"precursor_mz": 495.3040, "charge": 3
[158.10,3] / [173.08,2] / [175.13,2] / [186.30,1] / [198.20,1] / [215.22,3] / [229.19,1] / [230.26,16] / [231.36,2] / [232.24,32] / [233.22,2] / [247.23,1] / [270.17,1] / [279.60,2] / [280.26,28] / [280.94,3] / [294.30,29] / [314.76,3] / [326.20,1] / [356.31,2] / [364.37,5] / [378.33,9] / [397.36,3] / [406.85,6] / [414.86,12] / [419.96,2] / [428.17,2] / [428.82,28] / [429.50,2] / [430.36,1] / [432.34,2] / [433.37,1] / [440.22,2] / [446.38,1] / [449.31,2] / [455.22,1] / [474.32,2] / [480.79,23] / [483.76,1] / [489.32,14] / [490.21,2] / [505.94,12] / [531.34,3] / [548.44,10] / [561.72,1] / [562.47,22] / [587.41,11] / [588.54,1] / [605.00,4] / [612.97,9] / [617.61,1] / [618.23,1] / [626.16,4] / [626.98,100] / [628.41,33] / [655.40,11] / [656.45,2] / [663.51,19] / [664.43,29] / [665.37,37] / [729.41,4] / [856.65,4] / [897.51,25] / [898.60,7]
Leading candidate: [TMT6plex]-K[TMT6plex]PATPGLEGR, probability 99%
Mods: a TMT 6/10/11-plex tag on the N-terminus and a TMT 6/10/11-plex tag on K1
Chemical formula: C60[13C]8H116N16[15N]2O18
Backbone bonds with an ion: 8 of 9
From protein: Aminoacyl-histidine dipeptidase (PAPYR_4967, A0ABQ8UIW2)
Organism: Paratrimastix pyriformis
Interpreted peaks:
y1-NH3+	158.10
y1+	175.13
y2-NH3+	215.22
y2+	232.24
b1++	294.30
y6++	314.76
b3++	378.33
b4++	428.82
precursor-H2O+++	489.32
b6++	505.94
y5+	531.34
b7++	562.47
b1+	587.41
b1+ isotope	588.54
b8++	626.98
y6+	628.41
b9++	655.40
y7+	729.41
b4+	856.65
y9+	897.51
y9+ isotope	898.60

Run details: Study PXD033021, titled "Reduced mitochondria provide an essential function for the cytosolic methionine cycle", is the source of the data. Organism(s): Paratrimastix pyriformis. Conditions of this sample: material: cells; tmt channels: differential centrifugation subcellular fractions (LOPIT). The proteins were cleaved with trypsin. The mass spectrometer used was Orbitrap Fusion, with CID as the fragmentation method. Fragment masses are of low resolution, good to about 0.5 m/z.